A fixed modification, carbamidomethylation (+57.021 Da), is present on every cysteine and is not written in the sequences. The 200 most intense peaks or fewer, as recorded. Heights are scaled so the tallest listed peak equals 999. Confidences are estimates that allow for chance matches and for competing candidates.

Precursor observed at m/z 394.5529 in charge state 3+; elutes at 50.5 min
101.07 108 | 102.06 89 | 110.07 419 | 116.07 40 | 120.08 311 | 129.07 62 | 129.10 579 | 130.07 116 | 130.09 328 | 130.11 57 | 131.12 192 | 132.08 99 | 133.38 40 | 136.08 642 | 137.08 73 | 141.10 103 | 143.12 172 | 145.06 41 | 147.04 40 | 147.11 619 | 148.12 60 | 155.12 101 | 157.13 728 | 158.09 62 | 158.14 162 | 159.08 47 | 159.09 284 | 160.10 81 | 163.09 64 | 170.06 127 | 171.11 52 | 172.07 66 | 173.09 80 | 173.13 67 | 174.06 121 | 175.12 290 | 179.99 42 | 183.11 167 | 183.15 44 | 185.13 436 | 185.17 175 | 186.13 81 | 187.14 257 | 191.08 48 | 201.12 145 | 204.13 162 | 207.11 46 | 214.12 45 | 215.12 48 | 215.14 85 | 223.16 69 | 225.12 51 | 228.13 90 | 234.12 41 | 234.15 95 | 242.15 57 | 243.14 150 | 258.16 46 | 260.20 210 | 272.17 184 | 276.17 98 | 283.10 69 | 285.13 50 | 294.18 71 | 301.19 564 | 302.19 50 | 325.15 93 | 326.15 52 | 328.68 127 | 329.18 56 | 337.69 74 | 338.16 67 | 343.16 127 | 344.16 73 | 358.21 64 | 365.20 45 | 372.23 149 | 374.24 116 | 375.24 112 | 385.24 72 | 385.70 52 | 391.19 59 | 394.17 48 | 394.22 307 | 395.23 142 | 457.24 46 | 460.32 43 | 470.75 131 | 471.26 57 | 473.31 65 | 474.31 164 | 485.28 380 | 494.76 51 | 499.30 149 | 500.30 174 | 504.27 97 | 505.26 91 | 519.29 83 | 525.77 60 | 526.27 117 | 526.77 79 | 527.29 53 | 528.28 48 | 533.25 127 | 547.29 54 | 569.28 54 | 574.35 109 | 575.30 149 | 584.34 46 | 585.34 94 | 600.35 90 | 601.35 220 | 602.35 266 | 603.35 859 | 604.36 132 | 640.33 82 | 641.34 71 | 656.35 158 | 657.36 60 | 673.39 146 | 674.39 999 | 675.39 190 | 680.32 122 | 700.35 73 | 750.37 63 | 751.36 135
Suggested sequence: IQGNLHFAPGK - 99%
Precursor error: +1.3 ppm | Residues the ladder does not order: I1-Q2, G3-L5
Assigned peaks: y1 (147.11); y1-H2O (129.10); y3 (301.19); immonium H (110.07); y1-NH3 (130.09); immonium F (120.08); y2 (204.13); y6 (656.35); y4 (372.23); y9²⁺ (470.75); y6²⁺ (328.68); y10-NH3²⁺ (526.27); immonium Q (101.07); y5 (519.29); y10-NH3²⁺ isotope (526.77); y1 isotope (148.12); y6 isotope (657.36); y9²⁺ isotope (471.26); b2 (242.15); y1-H2O isotope (130.11); y6²⁺ isotope (329.18); b2-NH3 (225.12); y3 isotope (302.19)

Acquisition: Proteolytic enzyme: trypsin. MS2 fragmentation method: HCD.